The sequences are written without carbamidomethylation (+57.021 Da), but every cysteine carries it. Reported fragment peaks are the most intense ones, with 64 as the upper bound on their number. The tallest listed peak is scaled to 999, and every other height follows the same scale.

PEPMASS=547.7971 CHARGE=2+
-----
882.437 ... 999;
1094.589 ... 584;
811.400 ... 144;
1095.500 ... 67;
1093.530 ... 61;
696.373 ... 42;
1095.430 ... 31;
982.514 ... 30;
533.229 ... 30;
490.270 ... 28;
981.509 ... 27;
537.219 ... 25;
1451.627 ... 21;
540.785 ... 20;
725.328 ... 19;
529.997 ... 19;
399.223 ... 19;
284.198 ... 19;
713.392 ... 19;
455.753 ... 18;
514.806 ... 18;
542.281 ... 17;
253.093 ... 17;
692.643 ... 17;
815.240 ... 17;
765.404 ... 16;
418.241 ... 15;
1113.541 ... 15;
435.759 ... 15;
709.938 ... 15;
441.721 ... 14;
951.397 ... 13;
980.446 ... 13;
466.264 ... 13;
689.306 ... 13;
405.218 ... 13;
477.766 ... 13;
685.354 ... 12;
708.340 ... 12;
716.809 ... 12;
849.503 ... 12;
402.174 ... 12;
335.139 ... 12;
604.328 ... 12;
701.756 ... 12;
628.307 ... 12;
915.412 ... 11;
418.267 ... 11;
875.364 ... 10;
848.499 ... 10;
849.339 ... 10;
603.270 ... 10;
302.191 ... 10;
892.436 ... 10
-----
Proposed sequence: LVADFMAK[+72.0211]K 0.55; LVADFMAKK[+72.0211] 0.20
These differ only in where the modification sits.
Precursor neutral mass: 1093.580 Da
Peak assignments (first sequence): 882.437: y7, 1094.589: precursor, 811.400: y6, 696.373: y5, 982.514: y8 iso1, 981.509: y8, 399.223: b4, 284.198: b3, 441.721: y7(2+), 418.267: y3

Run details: Derived from Mus musculus. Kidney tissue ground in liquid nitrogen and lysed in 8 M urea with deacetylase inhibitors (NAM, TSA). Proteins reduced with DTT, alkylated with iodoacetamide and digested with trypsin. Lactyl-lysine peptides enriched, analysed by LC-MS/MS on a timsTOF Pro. The sample: material: kidney. Enzyme: trypsin. Instrument used: timsTOF Pro. Where isotope peaks gave a fragment's charge, it was converted to its singly charged m/z.